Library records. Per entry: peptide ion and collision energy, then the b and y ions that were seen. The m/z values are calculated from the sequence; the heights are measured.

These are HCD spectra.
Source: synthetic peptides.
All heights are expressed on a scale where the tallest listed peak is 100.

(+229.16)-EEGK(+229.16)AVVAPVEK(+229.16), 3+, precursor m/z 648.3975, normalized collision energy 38
351.223 (13%) = y(4)++
359.213 (11%) = b(1)
376.276 (42%) = y(1)
386.742 (2%) = y(5)++
451.771 (11%) = b(4)++
487.290 (39%) = b(5)++
488.255 (11%) = b(2)
505.318 (31%) = y(2)
536.824 (86%) = b(6)++
586.358 (83%) = b(7)++
604.387 (11%) = y(3)
621.877 (70%) = b(8)++
701.440 (100%) = y(4)
719.937 (7%) = b(10)++
728.469 (6%) = y(10)++
772.477 (44%) = y(5)
784.458 (5%) = b(11)++
792.990 (4%) = y(11)++
871.545 (22%) = y(6)
902.535 (4%) = b(4)
970.613 (7%) = y(7)
973.572 (5%) = b(5)
1041.651 (4%) = y(8)
1072.640 (7%) = b(6)
1171.709 (8%) = b(7)
1242.746 (6%) = b(8)

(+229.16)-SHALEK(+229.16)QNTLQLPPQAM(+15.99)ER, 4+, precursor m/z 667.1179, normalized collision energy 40
175.119 (56%) = y(1)
227.634 (42%) = b(2)++
263.153 (51%) = b(3)++
304.162 (9%) = y(2)
317.202 (28%) = b(1)
319.695 (26%) = b(4)++
374.176 (49%) = y(6)++
375.566 (23%) = b(6)+++
384.216 (28%) = b(5)++
418.252 (44%) = b(7)+++
422.703 (70%) = y(7)++
454.261 (70%) = b(2)
456.266 (60%) = b(8)+++
489.949 (44%) = b(9)+++
522.234 (14%) = y(4)
525.298 (72%) = b(3)
527.644 (7%) = b(10)+++
562.845 (79%) = b(6)++
626.874 (53%) = b(7)++
638.382 (23%) = b(4)
650.293 (19%) = y(5)
683.896 (81%) = b(8)++
714.391 (5%) = y(16)+++
734.420 (86%) = b(9)++
747.345 (70%) = y(6)
767.425 (26%) = b(5)
790.962 (60%) = b(10)++
844.398 (100%) = y(7)
854.991 (88%) = b(11)++
911.533 (7%) = b(12)++
957.482 (12%) = y(8)
1014.541 (7%) = y(15)++
1085.541 (9%) = y(9)

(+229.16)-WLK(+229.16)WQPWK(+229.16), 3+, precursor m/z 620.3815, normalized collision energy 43
330.208 (3%) = y(3)++
376.276 (66%) = y(1)
416.250 (45%) = b(1)
443.799 (39%) = b(3)++
529.334 (24%) = b(2)
536.839 (21%) = b(4)++
562.355 (30%) = y(2)
600.868 (29%) = b(5)++
649.395 (2%) = b(6)++
659.408 (100%) = y(3)
665.905 (6%) = y(6)++
722.447 (7%) = y(7)++
742.434 (1%) = b(7)++
787.466 (6%) = y(4)
886.591 (7%) = b(3)
973.546 (8%) = y(5)
1072.671 (3%) = b(4)
1200.729 (2%) = b(5)

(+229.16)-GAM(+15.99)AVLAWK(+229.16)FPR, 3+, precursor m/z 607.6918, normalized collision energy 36
120.081 (25%) = F immonium
175.119 (72%) = y(1)
272.172 (46%) = y(2)
287.192 (26%) = b(1)
358.229 (33%) = b(2)
388.753 (10%) = y(4)++
419.240 (31%) = y(3)
481.792 (29%) = y(5)++
505.264 (20%) = b(3)
517.311 (40%) = y(6)++
573.853 (26%) = y(7)++
576.301 (64%) = b(4)
623.387 (26%) = y(8)++
658.906 (100%) = y(9)++
675.370 (42%) = b(5)
701.918 (25%) = b(9)++
775.452 (13%) = b(10)++
776.498 (42%) = y(4)
788.454 (30%) = b(6)
823.978 (22%) = b(11)++
859.491 (18%) = b(7)
962.577 (46%) = y(5)
1033.615 (71%) = y(6)
1146.698 (37%) = y(7)
1245.767 (20%) = y(8)
1316.804 (13%) = y(9)

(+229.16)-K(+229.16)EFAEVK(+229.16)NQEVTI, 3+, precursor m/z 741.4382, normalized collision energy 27
233.150 (90%) = y(2)
358.739 (40%) = b(2)++
432.273 (30%) = b(3)++
467.792 (20%) = b(4)++
532.313 (50%) = b(5)++
581.847 (40%) = b(6)++
760.476 (80%) = b(7)++
817.498 (30%) = b(8)++
881.527 (30%) = b(9)++
946.048 (80%) = b(10)++
995.582 (100%) = b(11)++
1046.106 (10%) = b(12)++
1060.620 (20%) = y(7)

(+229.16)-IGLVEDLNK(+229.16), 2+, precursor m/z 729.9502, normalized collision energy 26
343.254 (57%) = b(1)
376.276 (23%) = y(1)
400.276 (15%) = b(2)
490.319 (21%) = y(2)
513.360 (43%) = b(3)
603.403 (100%) = y(3)
612.428 (39%) = b(4)
718.430 (28%) = y(4)
741.471 (25%) = b(5)
847.472 (43%) = y(5)
856.498 (95%) = b(6)
946.541 (36%) = y(6)
969.582 (12%) = b(7)
1059.625 (9%) = y(7)
1083.625 (11%) = b(8)
1116.646 (67%) = y(8)